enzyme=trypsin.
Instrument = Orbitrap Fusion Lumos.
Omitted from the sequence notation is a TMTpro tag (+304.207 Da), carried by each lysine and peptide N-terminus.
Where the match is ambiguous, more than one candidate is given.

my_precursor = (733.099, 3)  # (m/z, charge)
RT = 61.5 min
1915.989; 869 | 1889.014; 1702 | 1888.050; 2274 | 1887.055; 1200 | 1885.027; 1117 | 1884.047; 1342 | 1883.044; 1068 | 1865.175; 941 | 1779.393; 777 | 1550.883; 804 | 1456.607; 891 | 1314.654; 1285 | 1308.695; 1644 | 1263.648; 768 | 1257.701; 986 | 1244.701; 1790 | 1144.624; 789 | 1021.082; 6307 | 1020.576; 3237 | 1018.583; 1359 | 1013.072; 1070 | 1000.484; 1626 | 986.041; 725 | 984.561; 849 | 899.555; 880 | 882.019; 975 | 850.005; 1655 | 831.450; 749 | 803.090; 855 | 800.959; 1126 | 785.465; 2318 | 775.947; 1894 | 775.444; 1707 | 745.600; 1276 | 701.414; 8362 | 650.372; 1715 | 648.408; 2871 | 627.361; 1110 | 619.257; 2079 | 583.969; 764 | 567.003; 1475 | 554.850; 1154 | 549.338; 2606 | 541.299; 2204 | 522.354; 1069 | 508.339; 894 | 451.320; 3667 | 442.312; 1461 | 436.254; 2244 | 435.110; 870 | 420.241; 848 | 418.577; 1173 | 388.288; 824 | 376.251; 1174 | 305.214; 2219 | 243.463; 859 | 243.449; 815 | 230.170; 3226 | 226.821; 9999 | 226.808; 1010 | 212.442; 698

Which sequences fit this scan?
1. MLVHLGEDDKK | high, 99%

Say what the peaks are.
y1 451.320, y2(2+) 442.312, y6(2+) 650.372, y8(2+) 775.444, b1 436.254, b2 549.338, b3 648.408, b4 785.465, b9 1314.654, cleaved tag 305.214, y8(2+) 13C 775.947

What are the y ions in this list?
y1, y2, y6 and y8.

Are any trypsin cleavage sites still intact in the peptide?
The enzyme failed to cut after K10, giving a count of 1.

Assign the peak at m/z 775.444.
m/z 775.444, ion y8(2+), the last 8 residues (HLGEDDKK), charge 2+.

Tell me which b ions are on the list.
b1, b2, b3, b4 and b9.